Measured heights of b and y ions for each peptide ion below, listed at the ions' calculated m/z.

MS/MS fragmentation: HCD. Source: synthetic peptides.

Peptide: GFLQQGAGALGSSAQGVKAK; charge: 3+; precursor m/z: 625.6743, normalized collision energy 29
147.113	19	y1
205.097	66	b2
218.150	15	y2
318.181	33	b3
346.245	27	y3
446.240	12	b4
466.762	16	y10^2
502.335	11	y5
523.304	19	y11^2
558.822	6	y12^2
574.298	9	b5
587.333	33	y13^2
622.852	18	y14^2
630.393	10	y6
651.362	100	y15^2
701.430	10	y7
715.392	88	y16^2
779.421	52	y17^2
788.462	15	y8
830.416	10	b9
835.963	33	y18^2
875.495	16	y9
932.516	69	y10
1045.600	22	y11
1116.637	7	y12
1173.659	12	y13
1301.717	7	y15

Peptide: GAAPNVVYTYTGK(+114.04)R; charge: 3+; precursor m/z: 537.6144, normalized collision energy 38
129.066	62	b2
175.119	21	y1
200.103	14	b3
209.132	2	y2^2
288.167	4	y4^2
369.698	2	y5^2
417.257	11	y2
474.278	58	y3
510.267	11	b6
575.326	100	y4
609.336	4	b7
738.389	60	y5
839.437	58	y6
1002.500	86	y7
1101.569	42	y8
1200.637	14	y9
1314.680	9	y10

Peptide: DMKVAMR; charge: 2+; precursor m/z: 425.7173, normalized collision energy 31
175.119	23	y1
247.075	3	b2
302.684	24	y5^2
306.159	5	y2
368.204	17	y6^2
375.170	2	b3
377.197	48	y3
474.238	5	b4
476.265	100	y4
604.360	52	y5
735.400	1	y6

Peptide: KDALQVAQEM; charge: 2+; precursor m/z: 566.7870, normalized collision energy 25
150.058	71	y1
244.129	12	b2
279.101	47	y2
315.166	6	b3
328.192	6	b6^2
363.711	24	b7^2
407.159	24	y3
427.740	12	b8^2
428.250	24	b4
478.197	24	y4
492.261	41	b9^2
556.309	41	b5
577.265	24	y5
655.377	94	b6
705.324	12	y6
726.414	65	b7
854.473	100	b8
983.516	59	b9

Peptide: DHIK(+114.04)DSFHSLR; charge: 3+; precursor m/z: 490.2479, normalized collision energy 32
175.119	18	y1
253.093	100	b2
256.651	42	y4^2
288.203	10	y2
330.185	5	y5^2
362.175	2	b5^2
366.177	23	b3
373.701	17	y6^2
375.235	68	y3
431.214	6	y7^2
479.225	2	b7^2
512.294	64	y4
547.754	3	b8^2
552.283	40	y8^2
608.315	6	b4
608.825	33	y9^2
659.362	14	y5
677.355	3	y10^2
723.342	9	b5
746.394	20	y6
810.374	3	b6
861.421	35	y7
957.442	4	b7
1103.559	5	y8

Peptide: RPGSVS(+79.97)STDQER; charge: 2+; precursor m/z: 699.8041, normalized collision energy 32
175.119	22	y1
254.161	100	b2
304.162	3	y2
432.220	48	y3
497.283	4	b5
547.247	4	y4
648.295	3	y5
735.327	20	y6
902.325	3	y7
967.388	8	b9
1145.447	40	y10
1224.489	3	b11

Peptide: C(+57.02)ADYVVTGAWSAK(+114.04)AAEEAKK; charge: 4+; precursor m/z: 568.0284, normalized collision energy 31
147.113	10	y1
232.075	8	b2
275.208	5	y2
346.245	5	y3
347.102	31	b3
444.902	5	y11^3
475.287	6	y4
494.775	8	y8^2
510.165	40	b4
521.271	12	y14^3
530.293	13	y9^2
573.809	35	y10^2
604.330	9	y5
609.234	63	b5
666.849	56	y11^2
675.367	17	y6
702.367	23	y12^2
708.302	13	b6
730.878	69	y13^2
746.404	23	y7
781.402	100	y14^2
830.936	18	y15^2
988.542	10	y8
1059.579	10	y9
1146.611	13	y10

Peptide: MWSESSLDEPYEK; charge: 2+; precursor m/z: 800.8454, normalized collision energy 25
147.113	5	y1
276.155	3	y2
318.127	65	b2
405.159	10	b3
439.219	2	y3
534.202	5	b4
536.271	36	y4
621.234	3	b5
665.314	14	y5
735.325	11	y12^2
780.341	18	y6
821.350	2	b7
893.425	10	y7
936.377	3	b8
980.457	20	y8
1065.419	2	b9
1067.489	37	y9
1196.532	20	y10
1283.564	100	y11
1469.643	5	y12